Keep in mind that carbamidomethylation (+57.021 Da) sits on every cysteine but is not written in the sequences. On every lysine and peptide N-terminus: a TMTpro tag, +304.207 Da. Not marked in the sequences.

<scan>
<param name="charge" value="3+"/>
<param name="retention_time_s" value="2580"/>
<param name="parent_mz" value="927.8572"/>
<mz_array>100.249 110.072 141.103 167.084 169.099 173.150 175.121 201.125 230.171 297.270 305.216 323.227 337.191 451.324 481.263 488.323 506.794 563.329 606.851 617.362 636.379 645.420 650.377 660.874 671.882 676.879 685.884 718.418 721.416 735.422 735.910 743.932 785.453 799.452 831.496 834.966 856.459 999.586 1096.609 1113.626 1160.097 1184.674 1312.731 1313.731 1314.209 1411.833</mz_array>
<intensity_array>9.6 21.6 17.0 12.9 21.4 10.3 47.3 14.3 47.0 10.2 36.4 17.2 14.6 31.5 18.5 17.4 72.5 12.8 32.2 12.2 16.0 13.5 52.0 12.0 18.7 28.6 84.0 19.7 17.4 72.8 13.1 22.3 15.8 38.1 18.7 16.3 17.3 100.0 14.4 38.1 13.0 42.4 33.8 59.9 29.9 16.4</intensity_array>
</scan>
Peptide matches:
- CKDISSAVQANPALTELSLR [near certain]
Molecular formula: C107[13C]14H207N29[15N]4O38S | Mass error: +5.2 ppm | Share of listed intensity explained: 66% | Protein: Ribonuclease inhibitor (Rnh1, Q91VI7) | Residues: 40-59 | Species: Mus musculus | Neutral mass: 2780.550 Da
Peak annotations: 999.586 = y9 | 685.884 = b7^2 | 735.422 = b8^2 | 506.794 = b3^2 | 650.377 = b6^2 | 175.121 = y1 | 1184.674 = y11 | 799.452 = b9^2 | 1113.626 = y10 | 305.216 = tag ion | 1312.731 = y12 | 606.851 = b5^2 | 676.879 = b7-H2O^2 | 169.099 = internal PA | 718.418 = y6 | 831.496 = y7 | 488.323 = y4 | 141.103 = internal PA-CO | 834.966 = b10^2 | 785.453 = y15^2 | 1096.609 = y10-NH3 | 201.125 = internal IS | 563.329 = b4^2 | 617.362 = y5

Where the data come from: Derived from Mus musculus. Chronic restraint stress was used to model depression in mice, and proteins of the medial prefrontal cortex were compared between stressed and control mice by TMT-labelled quantitative proteomics. Differential proteins were analysed for functional enrichment, pointing to synaptic function, autophagy and Wnt2b/beta-catenin signalling. The digestion used trypsin. MS/MS acquired on Orbitrap Fusion Lumos.